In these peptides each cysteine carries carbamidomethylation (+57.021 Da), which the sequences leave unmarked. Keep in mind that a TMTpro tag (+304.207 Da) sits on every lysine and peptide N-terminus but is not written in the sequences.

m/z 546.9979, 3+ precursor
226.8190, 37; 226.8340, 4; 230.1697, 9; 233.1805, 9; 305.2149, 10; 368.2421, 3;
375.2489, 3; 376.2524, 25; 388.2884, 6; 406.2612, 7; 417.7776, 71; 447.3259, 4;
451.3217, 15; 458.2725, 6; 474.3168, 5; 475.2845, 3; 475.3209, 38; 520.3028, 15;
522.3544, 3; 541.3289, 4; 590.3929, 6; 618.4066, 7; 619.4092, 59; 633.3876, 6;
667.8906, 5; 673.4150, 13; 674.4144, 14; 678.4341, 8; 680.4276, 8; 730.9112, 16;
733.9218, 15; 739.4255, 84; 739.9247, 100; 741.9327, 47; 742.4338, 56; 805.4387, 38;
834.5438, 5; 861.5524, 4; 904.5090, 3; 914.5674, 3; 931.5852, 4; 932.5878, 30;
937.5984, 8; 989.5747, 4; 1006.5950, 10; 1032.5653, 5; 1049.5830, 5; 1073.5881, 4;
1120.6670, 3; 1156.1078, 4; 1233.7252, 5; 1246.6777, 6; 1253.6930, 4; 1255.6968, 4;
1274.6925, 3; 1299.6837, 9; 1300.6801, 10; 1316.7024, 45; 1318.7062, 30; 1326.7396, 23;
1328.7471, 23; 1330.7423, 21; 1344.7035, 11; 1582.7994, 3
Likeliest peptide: TNLGDVQKR
P(correct): 0.99
Molecular formula: C58[13C]14H125N17[15N]4O21
Mass error: +0.5 ppm
Bond coverage: 7 of 8
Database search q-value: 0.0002
Source protein: ATP-binding protein of ABC transporter (gldA, Q6MP43)
Position in protein: 120-128
Protein's organism: Bdellovibrio bacteriovorus
Stretches of unproven order: K8-R9
Fragment ions:
m/z 305.2149: cleaved tag
m/z 368.2421: y3 2+
m/z 406.2612: b1
m/z 417.7776: y4 2+
m/z 475.2845: y5 2+
m/z 520.3028: b2
m/z 541.3289: parent-NH3 3+
m/z 590.3929: y2-NH3
m/z 633.3876: b3
m/z 805.4387: b5
m/z 834.5438: y4
m/z 904.5090: b6
m/z 989.5747: y6-NH3
m/z 1006.5950: y6
m/z 1032.5653: b7
m/z 1233.7252: y8

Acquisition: Sample source (organism): Bdellovibrio bacteriovorus HD100. The sample: strain: HD100 and K-12 MG1655; material: cell pellet; genotype: wild type; medium: Ca/HEPES buffer. Peptides were produced with trypsin as the protease. The instrument was Orbitrap Fusion Lumos.